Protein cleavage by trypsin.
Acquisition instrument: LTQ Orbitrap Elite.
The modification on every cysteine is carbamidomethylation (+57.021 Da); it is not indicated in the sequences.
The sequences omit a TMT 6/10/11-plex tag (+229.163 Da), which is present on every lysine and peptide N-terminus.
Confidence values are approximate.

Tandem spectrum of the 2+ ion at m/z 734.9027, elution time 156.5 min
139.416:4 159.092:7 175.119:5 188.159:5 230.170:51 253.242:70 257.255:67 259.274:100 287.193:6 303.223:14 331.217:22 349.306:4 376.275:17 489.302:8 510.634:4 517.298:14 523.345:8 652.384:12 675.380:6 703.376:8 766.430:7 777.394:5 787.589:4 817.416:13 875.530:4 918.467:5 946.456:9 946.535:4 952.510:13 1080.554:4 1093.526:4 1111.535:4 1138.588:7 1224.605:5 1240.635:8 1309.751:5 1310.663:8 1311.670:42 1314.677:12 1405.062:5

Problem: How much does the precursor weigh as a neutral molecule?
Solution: 1467.791 Da, from (m/z − 1.00728) × 2.

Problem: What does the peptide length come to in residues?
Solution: It has 7 residues.

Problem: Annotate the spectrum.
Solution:
m/z 376.275: y1
m/z 523.345: y2
m/z 652.384: y3
m/z 766.430: y4
m/z 952.510: y5
m/z 1138.588: y6
m/z 331.217: b1
m/z 517.298: b2
m/z 703.376: b3
m/z 817.416: b4
m/z 946.456: b5
m/z 1093.526: b6
m/z 303.223: a1
m/z 489.302: a2
m/z 675.380: a3
m/z 918.467: a5
m/z 159.092: immonium W
m/z 230.170: cleaved tag

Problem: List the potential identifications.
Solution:
#1 TWWNEFK, probability 99%

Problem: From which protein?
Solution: Uncharacterized protein (MGAL_10B053322, A0A8B6FGF4), residues 84 to 90 (not unique: other genes encoding it, 1).